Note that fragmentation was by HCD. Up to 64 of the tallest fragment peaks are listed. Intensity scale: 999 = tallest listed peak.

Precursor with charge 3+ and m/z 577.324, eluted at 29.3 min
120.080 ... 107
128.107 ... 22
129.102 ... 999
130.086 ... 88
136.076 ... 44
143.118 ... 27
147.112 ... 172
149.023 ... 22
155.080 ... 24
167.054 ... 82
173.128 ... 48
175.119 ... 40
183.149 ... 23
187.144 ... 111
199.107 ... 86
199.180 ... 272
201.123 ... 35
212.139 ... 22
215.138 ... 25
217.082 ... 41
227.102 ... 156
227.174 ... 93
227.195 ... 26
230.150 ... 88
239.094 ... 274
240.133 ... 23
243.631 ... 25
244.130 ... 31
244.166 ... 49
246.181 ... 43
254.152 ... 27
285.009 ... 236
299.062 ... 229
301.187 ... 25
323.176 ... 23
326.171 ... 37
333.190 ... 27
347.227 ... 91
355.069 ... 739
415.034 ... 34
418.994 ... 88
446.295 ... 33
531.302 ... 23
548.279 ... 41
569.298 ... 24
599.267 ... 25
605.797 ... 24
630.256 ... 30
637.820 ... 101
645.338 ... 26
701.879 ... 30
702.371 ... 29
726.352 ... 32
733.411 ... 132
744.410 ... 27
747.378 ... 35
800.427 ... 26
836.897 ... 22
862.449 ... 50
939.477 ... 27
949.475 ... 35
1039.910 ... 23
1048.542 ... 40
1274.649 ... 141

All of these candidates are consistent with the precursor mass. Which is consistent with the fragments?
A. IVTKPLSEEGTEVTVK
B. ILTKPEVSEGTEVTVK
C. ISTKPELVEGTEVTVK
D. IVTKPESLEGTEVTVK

B (ILTKPEVSEGTEVTVK). Matched b and y ions by option: 6 for A, 12 for B, 7 for C and 6 for D.

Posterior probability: 99%
Annotated peaks: {"147.112": "y1", "246.181": "y2", "347.227": "y3", "446.295": "y4", "733.411": "y7", "862.449": "y8", "949.475": "y9", "1048.542": "y10", "1274.649": "y12", "637.820": "y12++", "701.879": "y13++", "227.174": "b2", "129.102": "y1-H2O", "130.086": "y1-NH3", "215.138": "y4-NH3++", "800.427": "y15-NH3++", "199.180": "a2", "326.171": "internal PEV", "599.267": "internal PEVSEG"}